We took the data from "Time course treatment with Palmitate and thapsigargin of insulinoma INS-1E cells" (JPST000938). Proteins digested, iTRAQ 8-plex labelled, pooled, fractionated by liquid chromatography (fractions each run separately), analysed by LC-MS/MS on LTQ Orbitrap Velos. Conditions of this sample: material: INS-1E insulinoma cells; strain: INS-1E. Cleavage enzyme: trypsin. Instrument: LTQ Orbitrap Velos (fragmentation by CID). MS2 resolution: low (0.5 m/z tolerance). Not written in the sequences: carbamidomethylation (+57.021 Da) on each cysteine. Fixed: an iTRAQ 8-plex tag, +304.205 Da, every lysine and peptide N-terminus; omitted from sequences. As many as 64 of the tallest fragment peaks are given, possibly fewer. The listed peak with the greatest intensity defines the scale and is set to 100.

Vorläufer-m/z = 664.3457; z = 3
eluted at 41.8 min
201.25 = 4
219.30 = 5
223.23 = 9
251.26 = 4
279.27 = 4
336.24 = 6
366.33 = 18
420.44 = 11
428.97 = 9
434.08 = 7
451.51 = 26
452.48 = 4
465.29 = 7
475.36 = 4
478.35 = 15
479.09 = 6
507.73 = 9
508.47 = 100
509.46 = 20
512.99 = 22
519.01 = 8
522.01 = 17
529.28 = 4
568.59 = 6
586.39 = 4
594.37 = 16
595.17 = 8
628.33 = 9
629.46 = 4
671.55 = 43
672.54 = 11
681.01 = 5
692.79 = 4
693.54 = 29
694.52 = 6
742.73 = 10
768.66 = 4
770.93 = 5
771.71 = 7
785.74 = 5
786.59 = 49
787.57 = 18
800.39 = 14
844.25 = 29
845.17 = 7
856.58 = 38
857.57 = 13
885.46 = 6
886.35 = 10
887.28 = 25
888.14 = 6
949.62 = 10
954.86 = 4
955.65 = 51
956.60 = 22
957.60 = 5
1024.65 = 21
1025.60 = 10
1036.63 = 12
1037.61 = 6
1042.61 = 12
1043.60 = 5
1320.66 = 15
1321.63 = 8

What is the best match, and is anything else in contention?
SSDVYVSYDYGK
Probability correct: 0.99

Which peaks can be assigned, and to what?
y3^2 336.24, b5^2 428.97, y1 451.51, y1 isotope 452.48, y5^2 475.36, b6^2 478.35, y2 508.47, y2 isotope 509.46, b7-H2O^2 512.99, y6^2 519.01, b7^2 522.01, y7^2 568.59, b3 594.37, y3 671.55, y3 isotope 672.54, b4 693.54, b4 isotope 694.52, b10^2 742.73, b11^2 770.93, y4 786.59, y4 isotope 787.57, y11^2 800.39, b5 856.58, b5 isotope 857.57, y5 949.62, b6 955.65, b6 isotope 956.60, b7-H2O 1024.65, b7-H2O isotope 1025.60, y6 1036.63, y6 isotope 1037.61, b7 1042.61, b7 isotope 1043.60, b9 1320.66, b9 isotope 1321.63